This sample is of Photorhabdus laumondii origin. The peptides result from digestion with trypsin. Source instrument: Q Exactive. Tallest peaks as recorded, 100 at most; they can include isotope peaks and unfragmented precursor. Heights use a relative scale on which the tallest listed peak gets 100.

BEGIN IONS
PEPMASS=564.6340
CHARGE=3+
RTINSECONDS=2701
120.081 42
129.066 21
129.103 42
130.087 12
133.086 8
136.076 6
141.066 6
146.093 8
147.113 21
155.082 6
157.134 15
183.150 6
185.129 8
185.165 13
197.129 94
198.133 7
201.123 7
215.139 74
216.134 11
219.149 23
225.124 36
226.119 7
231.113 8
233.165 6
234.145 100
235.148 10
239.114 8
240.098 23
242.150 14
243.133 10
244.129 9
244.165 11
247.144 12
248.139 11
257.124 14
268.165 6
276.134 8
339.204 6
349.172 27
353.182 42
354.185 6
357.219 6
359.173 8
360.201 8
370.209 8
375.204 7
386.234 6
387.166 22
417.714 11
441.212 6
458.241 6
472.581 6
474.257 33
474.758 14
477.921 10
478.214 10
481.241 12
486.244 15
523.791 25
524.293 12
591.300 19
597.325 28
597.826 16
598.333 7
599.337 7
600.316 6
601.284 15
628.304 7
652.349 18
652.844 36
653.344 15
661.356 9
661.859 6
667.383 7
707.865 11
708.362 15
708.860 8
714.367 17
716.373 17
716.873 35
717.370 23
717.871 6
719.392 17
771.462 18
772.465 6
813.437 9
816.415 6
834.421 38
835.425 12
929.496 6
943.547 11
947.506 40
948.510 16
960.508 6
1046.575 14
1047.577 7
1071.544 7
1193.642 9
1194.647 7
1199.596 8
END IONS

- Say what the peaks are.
  y1 +K 147.113 | y2 +S 234.145 | y3 +N(deam) 349.172 | y4 +E 478.214 | y5 +L 591.300 | y6 +K 719.392 | y6²⁺ 360.201 | y7 +D 834.421 | y7²⁺ 417.714 | y8 +I 947.506 | y8²⁺ 474.257 | y9 +V 1046.575 | y9²⁺ 523.791 | y10 +F 1193.642 | y10²⁺ 597.325 | y11²⁺ +Q 661.356 | b2 +EL 243.133 | y1-H2O 129.103 | y1-NH3 130.087 | y2-H2O 216.134 | y7-H2O 816.415 | y8-H2O 929.496 | y11-H2O²⁺ 652.349 | y11-NH3²⁺ 652.844 | y12-H2O²⁺ 716.373 | y12-NH3²⁺ 716.873 | b2-H2O 225.124 | b3-H2O 353.182 | b4-H2O 481.241 | b5-H2O 628.304 | a2 215.139 | int. FV-CO 219.149 | int. LQ 242.150 | int. DK 244.129 | int. FV 247.144 | int. QF-CO 248.139 | int. QQ 257.124 | int. QF 276.134 | int. IDK 357.219 | int. LQQ 370.209 | int. QFV 375.204 | immonium F 120.081 | y2 iso1 235.148 | b3-H2O iso1 354.185 | y8²⁺ iso1 474.758 | y9²⁺ iso1 524.293 | y10²⁺ iso1 597.826 | y10²⁺ iso2 598.333 | y11-NH3²⁺ iso1 653.344 | y11²⁺ iso1 661.859 | y12-NH3²⁺ iso1 717.370 | y12-NH3²⁺ iso2 717.871 | y7 iso1 835.425 | y8 iso1 948.510 | y9 iso1 1047.577 | y10 iso1 1194.647

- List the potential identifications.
  #1 ELQQFVIDKLEN(deam)SK 0.99

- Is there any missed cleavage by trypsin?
  1, on the C-terminal side of K9.

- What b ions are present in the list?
  b2.

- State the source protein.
  Ribosomal silencing factor RsfS (rsfS, A0A6L9JP67), residues 5 to 18.